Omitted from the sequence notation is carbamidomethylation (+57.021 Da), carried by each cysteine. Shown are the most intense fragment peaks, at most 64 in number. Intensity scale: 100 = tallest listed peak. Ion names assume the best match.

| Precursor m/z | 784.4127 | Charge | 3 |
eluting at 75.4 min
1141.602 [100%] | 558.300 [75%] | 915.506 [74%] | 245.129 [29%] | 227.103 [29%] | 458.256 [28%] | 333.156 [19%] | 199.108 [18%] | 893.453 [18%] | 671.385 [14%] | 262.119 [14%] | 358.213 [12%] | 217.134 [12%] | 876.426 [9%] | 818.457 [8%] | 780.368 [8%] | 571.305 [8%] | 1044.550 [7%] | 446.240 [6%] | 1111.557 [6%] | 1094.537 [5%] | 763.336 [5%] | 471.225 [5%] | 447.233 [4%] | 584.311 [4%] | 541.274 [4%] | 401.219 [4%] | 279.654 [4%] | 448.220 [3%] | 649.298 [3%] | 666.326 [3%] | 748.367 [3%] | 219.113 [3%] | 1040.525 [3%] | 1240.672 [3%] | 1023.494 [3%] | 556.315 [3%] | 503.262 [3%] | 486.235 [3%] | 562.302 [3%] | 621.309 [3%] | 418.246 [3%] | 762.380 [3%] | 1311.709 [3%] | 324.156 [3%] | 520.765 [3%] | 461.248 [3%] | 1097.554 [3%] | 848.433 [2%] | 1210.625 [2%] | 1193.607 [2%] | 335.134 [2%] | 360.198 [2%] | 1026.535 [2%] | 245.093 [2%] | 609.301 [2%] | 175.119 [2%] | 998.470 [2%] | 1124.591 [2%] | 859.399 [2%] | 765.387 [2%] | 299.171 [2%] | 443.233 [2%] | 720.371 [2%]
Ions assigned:
175.119	y1
199.108	internal-PT
217.134	internal-PF-28
219.113	internal-FA
227.103	internal-PE
245.093	b2-17
245.129	internal-PF
262.119	b2
279.654	y6^2
299.171	internal-NAI
324.156	internal-PEP
333.156	b3
335.134	internal-YGN
358.213	internal-PFI
360.198	y4
401.219	y8-17^2
418.246	a4
443.233	y5-18
446.240	b4
448.220	internal-IYGN
458.256	y9^2
461.248	y5
471.225	internal-PEPF
541.274	y6-17
556.315	internal-PFIPT
558.300	y6
562.302	y11-18^2
571.305	y11^2
584.311	internal-PEPFI
609.301	b5
649.298	b6-17
666.326	b6
671.385	y7
763.336	b7-17
780.368	b7
818.457	y8
876.426	b8-17
893.453	b8
915.506	y9
1023.494	b9-17
1026.535	y10-18
1040.525	b9
1044.550	y10
1094.537	b10-17
1111.557	b10
1141.602	y11
1193.607	b11-17
1210.625	b11
1240.672	y12
1311.709	y13
Best match: FNAIYGNIFAVPEPFIPTGGAR
P(correct): 0.99
Modified residues: none | Elemental formula: C112H163N27O29 | Calculated monoisotopic mass: 2350.2110 Da | Mass error: +2.2 ppm | Share of listed intensity explained: 94% | Bonds covered: 18 of 21 | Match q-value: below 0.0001 | Protein: Tryptophan--tRNA ligase (trpS, Q7NA61) | Precursor neutral mass: 2350.216 Da | Order not shown by the fragments: F1-N2, G19-A21

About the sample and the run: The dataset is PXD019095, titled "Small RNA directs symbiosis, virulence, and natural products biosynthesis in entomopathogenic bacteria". Species of origin: Photorhabdus laumondii. The study examines how the Hfq-dependent small RNA ArcZ controls specialized metabolite production in entomopathogenic bacteria by base-pairing with the mRNA of the repressor HexA. Label-free proteomics of bacterial cell pellets was used alongside transcriptomics to describe the regulon. Protease used: trypsin. Data were collected on Q Exactive.